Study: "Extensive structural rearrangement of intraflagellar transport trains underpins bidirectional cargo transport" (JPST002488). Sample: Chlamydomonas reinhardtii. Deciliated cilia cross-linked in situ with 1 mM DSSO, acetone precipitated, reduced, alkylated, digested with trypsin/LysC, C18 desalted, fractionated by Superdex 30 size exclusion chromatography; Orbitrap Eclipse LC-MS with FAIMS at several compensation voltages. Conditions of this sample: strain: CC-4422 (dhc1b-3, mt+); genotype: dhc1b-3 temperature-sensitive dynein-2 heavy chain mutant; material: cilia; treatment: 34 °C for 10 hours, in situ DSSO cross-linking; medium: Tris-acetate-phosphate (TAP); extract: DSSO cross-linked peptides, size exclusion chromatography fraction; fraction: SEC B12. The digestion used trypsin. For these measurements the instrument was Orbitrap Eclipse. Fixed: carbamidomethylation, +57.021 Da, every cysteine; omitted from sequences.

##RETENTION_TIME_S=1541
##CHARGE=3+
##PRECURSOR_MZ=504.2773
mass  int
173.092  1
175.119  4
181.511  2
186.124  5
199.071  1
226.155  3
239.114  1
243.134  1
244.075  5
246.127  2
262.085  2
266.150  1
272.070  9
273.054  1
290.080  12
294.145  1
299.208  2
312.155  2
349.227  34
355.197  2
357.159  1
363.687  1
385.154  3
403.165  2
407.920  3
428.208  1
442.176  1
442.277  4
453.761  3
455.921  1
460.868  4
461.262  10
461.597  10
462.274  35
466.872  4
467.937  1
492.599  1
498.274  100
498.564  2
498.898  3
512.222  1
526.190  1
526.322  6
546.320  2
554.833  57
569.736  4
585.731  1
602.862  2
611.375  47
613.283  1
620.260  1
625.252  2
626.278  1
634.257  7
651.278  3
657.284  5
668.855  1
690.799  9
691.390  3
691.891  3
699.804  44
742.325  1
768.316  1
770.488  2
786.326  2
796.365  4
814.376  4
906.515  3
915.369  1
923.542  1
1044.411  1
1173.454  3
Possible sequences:
1) ECLGKPEVRPGIR - very strong
Formula: C64H111N21O19S | Calculated monoisotopic mass: 1509.8086 Da | Precursor mass error: +1.0 ppm | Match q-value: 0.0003 | From protein: Macro domain-containing protein (CHLRE_16g658700v5, A0A2K3CTD4) | Protein positions: 77-89 | Organism: Chlamydomonas reinhardtii | Precursor neutral mass: 1509.810 Da | Stretches of unproven order: P6-E7, V8-R9, P10-I12
Peaks accounted for:
498.274  p-H2O³⁺
554.833  y_10²⁺
611.375  y_11²⁺
462.274  y_8²⁺
349.227  y_6²⁺
290.080  b_2
461.597  y_12³⁺ M+1
461.262  y_12³⁺
272.070  b_2-H2O
526.322  y_9²⁺
186.124  int. GK
814.376  b_7
442.277  y_4
796.365  b_7-H2O
175.119  y_1
691.891  y_12²⁺ M+1
407.920  y_11³⁺
691.390  y_12²⁺
906.515  y_8-NH3
226.155  int. KP
385.154  b_3-H2O
453.761  y_8-NH3²⁺
546.320  y_10-NH3²⁺
262.085  a_2
602.862  y_11-NH3²⁺
299.208  int. LGK
403.165  b_3
355.197  int. KPE
442.176  b_4-H2O
923.542  y_8
668.855  b_12²⁺